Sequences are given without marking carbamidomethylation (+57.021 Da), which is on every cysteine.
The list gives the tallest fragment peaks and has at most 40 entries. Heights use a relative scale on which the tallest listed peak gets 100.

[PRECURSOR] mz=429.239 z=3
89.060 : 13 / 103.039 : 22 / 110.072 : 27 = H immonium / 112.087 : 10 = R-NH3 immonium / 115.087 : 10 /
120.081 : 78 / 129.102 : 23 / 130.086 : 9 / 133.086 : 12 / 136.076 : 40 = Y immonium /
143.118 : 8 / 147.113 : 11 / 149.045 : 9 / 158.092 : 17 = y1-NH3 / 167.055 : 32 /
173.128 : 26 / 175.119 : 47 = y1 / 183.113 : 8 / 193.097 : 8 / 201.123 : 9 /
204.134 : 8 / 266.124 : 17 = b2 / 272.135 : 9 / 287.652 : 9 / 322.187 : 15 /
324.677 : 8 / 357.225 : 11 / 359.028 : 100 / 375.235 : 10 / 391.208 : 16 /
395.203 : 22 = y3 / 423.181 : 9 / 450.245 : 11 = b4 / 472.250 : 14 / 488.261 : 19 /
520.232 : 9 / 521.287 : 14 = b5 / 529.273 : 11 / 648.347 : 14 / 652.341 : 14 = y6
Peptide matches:
1. HQIAALGSLGYR (prob. 0.99)
PTMs: none
Elemental formula: C57H92N18O16
Calculated mass: 1284.6939 Da
Matched intensity: 29%
Bond coverage: 6 of 11
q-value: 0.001
Order taken from the database: H1-Q2, I3-A4, G7-L9, G10-Y11

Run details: Protease: trypsin. The spectra were recorded with HCD fragmentation.